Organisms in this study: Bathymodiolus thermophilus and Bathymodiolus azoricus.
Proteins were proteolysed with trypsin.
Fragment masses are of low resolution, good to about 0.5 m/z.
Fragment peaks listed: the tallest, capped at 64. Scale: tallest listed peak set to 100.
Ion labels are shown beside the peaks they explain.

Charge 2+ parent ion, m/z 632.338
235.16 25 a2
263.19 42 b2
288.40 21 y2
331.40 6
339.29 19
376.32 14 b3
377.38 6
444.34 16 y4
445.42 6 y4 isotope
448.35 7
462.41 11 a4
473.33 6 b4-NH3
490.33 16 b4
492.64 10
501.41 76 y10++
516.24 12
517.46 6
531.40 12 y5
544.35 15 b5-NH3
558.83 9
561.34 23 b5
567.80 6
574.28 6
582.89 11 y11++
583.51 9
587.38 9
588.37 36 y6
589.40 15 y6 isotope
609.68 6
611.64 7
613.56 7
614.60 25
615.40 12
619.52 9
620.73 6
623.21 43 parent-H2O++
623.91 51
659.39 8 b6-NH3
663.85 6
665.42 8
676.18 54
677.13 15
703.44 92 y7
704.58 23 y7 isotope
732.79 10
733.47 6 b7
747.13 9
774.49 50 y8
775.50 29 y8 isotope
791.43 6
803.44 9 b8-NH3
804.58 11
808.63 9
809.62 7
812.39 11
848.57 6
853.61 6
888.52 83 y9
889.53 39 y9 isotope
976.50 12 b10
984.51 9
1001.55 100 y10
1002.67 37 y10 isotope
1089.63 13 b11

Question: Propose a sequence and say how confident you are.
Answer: VYLNADGSGVIR (prob. 99%)

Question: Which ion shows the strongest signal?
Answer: m/z 1001.55 corresponds to y10, i.e. the last 10 residues (LNADGSGVIR), charge 1+.

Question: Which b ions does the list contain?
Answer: b2, b3, b4, b5, b7, b10 and b11.

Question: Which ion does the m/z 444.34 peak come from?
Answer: m/z 444.34 represents y4, namely the last 4 residues (GVIR), charge 1+.